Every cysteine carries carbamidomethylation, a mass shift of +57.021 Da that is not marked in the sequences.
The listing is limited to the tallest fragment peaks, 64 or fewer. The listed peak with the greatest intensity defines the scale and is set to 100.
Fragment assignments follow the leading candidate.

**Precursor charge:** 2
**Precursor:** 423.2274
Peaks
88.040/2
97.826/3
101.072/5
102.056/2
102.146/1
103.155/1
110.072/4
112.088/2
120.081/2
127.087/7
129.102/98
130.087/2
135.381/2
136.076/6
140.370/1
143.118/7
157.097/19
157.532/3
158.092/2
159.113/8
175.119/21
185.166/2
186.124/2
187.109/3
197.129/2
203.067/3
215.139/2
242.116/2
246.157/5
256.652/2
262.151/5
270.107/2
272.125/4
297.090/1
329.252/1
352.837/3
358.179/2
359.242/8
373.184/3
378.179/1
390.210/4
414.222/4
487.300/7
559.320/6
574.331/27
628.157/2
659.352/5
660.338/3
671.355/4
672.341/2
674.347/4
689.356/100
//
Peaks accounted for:
y1	175.12
y2	246.16
y3	359.24
y4	487.30
y5	574.33
y6	689.36
b2	157.10
b3	272.13
y1-NH3	158.09
y6-H2O	671.36
y6-NH3	672.34
a2	129.10
precursor-H2O++	414.22
internal DS	203.07
immonium D	88.04
immonium Q	101.07
immonium R-NH3	112.09
Top candidate: GVDSQLAR
Assignment confidence: 99%
PTMs: none; Chemical formula: C34H60N12O13; Calculated mass: 844.4403 Da; Backbone bonds with an ion: 6 of 7; Neutral mass: 844.440 Da; Order not shown by the fragments: G1-V2

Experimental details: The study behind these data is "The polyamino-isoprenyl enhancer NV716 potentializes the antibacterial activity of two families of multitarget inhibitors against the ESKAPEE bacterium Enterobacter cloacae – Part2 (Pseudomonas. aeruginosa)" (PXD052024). Species: Pseudomonas aeruginosa BWHPSA046. Experimental condition: strain: PAO1; material: total cell lysate; extract: streptavidin enrichment of desthiobiotin-clicked proteins. The digesting enzyme was trypsin. Run on Q Exactive Plus. Where isotope peaks gave a fragment's charge, it was converted to its singly charged m/z.